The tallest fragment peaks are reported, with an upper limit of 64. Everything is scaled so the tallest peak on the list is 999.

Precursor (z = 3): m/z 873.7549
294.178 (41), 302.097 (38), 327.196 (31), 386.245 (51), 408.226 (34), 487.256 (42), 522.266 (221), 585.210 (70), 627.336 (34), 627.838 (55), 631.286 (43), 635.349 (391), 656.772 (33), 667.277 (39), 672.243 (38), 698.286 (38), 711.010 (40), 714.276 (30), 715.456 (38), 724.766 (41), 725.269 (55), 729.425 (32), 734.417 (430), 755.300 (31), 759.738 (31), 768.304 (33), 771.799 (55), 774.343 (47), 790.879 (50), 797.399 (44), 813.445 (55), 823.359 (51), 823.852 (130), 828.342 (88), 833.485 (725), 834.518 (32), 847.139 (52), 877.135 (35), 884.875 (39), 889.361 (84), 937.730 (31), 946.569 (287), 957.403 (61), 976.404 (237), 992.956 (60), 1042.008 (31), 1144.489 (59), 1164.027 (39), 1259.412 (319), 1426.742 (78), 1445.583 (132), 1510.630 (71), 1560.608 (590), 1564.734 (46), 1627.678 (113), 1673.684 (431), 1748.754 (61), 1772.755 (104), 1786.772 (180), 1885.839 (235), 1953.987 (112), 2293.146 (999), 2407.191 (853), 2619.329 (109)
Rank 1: IYSHDGTDSPADADDLIVVLNNFK
Confidence in the match: 99%
Calculated mass: 2618.2500 Da | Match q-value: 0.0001
Ions assigned: 294.178 y2; 302.097 int(DAD); 408.226 y3; 522.266 y4; 585.210 int(PADADD); 635.349 y5; 656.772 b13-H2O^2; 734.417 y6; 771.799 b15-H2O^2; 774.343 b7; 828.342 b16-H2O^2; 833.485 y7; 889.361 b8; 946.569 y8; 976.404 b9; 992.956 b19^2; 1144.489 b11; 1445.583 b14; 1560.608 b15; 1673.684 b16; 1786.772 b17; 1885.839 b18

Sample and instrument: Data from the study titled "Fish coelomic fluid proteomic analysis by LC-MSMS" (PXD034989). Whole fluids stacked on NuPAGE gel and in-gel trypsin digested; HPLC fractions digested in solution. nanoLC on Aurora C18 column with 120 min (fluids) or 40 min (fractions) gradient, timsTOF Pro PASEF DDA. Enzymatic digestion was performed using trypsin. Data were collected on timsTOF Pro.